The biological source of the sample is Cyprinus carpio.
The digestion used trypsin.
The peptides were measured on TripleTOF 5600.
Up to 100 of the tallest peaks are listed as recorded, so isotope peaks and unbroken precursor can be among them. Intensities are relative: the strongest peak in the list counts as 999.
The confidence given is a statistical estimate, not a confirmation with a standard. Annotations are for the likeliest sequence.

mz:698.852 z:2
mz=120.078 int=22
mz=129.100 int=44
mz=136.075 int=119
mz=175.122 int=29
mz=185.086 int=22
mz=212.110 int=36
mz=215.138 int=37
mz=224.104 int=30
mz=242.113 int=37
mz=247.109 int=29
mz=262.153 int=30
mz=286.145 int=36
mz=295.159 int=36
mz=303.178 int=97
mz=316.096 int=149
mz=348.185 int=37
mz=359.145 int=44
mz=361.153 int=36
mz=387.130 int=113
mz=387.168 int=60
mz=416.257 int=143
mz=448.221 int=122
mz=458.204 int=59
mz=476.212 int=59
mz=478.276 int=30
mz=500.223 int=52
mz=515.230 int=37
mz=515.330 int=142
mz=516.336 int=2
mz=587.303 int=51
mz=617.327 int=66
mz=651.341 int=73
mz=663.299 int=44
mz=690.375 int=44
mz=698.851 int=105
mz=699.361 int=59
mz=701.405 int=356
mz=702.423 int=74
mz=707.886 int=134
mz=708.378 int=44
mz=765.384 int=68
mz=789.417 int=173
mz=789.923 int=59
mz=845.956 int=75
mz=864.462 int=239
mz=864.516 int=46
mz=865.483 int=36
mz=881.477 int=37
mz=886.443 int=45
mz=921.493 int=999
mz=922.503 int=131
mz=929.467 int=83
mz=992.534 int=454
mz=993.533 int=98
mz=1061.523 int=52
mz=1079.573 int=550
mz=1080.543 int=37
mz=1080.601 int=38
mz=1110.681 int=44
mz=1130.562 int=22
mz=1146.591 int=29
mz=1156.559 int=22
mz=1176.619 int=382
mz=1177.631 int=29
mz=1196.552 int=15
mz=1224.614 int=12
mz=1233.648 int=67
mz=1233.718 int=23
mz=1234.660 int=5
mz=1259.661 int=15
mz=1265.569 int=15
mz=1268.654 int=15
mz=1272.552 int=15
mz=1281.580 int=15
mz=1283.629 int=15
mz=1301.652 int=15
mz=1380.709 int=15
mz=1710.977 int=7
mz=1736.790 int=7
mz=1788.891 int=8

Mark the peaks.
136.075 Y immonium, 175.122 y1+, 224.104 internal-GPS-H2O, 242.113 internal-GPS, 286.145 y2-NH3+, 303.178 y2+, 387.168 b4-H2O+, 416.257 y3+, 448.221 a5+, 458.204 b5-H2O+, 476.212 b5+, 515.230 b6-H2O+, 515.330 y4+, 516.336 y4+ M+1, 617.327 y11++, 698.851 prec++, 701.405 y5+, 864.462 y6+, 921.493 y7+, 922.503 y7+ M+1, 992.534 y8+, 993.533 y8+ M+1, 1079.573 y9+, 1176.619 y10+, 1177.631 y10+ M+1, 1233.648 y11+, 1234.660 y11+ M+1

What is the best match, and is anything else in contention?
YGPSAGYWVIQR
Match probability: 0.99

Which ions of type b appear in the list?
b5.

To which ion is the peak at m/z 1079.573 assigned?
The peak at m/z 1079.573 is y9+: the last 9 residues (SAGYWVIQR), charge 1+.

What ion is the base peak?
The peak at m/z 921.493 is y7+: the last 7 residues (GYWVIQR), charge 1+.